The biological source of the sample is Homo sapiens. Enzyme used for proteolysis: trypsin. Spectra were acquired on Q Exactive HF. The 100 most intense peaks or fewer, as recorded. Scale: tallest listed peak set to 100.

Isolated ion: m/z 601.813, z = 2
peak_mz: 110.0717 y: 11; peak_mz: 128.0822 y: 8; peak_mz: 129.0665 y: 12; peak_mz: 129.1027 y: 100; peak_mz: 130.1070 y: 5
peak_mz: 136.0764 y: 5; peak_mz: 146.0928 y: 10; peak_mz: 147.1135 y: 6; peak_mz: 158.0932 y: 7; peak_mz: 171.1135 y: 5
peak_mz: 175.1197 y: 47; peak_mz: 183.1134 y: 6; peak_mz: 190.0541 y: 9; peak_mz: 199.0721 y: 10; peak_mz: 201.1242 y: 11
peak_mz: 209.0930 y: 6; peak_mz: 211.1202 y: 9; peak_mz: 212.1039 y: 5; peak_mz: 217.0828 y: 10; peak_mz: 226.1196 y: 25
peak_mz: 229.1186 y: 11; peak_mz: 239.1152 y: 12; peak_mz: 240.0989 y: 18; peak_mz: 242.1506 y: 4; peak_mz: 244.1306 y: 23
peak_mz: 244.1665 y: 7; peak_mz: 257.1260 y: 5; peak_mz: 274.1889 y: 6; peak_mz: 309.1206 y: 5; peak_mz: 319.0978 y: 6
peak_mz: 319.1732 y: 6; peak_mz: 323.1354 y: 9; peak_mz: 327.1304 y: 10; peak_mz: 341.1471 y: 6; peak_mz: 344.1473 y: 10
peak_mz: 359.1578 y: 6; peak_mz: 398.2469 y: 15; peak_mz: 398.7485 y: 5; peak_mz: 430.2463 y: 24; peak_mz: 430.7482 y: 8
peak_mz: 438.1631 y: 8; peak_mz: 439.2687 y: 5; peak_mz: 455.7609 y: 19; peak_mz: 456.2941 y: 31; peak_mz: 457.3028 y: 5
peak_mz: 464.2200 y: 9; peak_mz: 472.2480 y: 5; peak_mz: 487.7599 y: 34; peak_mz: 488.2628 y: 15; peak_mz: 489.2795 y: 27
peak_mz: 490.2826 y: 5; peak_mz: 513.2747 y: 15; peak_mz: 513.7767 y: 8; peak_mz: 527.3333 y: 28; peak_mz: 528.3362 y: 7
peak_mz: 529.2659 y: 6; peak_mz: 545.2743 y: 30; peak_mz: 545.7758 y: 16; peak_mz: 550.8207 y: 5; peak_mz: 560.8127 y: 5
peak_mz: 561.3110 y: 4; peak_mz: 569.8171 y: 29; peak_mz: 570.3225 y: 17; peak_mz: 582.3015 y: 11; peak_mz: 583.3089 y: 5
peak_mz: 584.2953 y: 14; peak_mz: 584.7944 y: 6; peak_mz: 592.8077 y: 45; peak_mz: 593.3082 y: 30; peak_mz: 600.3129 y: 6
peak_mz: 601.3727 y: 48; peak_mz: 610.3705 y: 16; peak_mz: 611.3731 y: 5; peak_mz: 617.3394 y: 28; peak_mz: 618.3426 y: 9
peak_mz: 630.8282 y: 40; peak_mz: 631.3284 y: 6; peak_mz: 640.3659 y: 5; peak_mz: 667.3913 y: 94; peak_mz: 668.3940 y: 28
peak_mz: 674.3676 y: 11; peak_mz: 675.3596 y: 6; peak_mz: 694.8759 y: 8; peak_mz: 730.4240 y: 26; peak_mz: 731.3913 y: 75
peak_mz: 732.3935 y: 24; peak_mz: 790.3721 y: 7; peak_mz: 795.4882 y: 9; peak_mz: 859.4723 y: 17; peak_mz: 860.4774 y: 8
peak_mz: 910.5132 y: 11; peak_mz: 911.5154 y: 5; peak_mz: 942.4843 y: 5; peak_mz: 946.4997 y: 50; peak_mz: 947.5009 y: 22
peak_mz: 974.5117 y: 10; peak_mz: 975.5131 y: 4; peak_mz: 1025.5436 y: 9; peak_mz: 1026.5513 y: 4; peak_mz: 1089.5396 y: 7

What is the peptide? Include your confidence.
IDDKGM[+15.9949]APALR - 0.98

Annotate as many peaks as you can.
y1-NH3 (158.09) | y1 (175.12) | a2 (201.12) | b2 (229.12) | b3 (344.15) | int DDK (359.16) | y8-CH4SO++ (398.25) | y8-CH4SO++ 13C (398.75) | y8++ (430.25) | y8++ 13C (430.75) | y4-NH3 (439.27) | y9-CH4SO++ (455.76) | y4 (456.29) | y9++ (487.76) | y9++ 13C (488.26) | y10-CH4SO++ (513.27) | y10-CH4SO++ 13C (513.78) | y5 (527.33) | y5 13C (528.34) | b5 (529.27) | y10++ (545.27) | y10++ 13C (545.78) | parent-CH4SO++ (569.82) | parent-CH4SO++ 13C (570.32) | parent-H2O++ (592.81) | parent-H2O++ 13C (593.31) | y6-CH4SO (610.37) | y6-CH4SO 13C (611.37) | y7-CH4SO (667.39) | y7-CH4SO 13C (668.39) | y6 (674.37) | y7 (731.39) | y7 13C (732.39) | y8-CH4SO (795.49) | y9-CH4SO (910.51) | y9-CH4SO 13C (911.52) | y9 (974.51) | y9 13C (975.51) | y10-CH4SO (1025.54) | y10-CH4SO 13C (1026.55) | y10 (1089.54)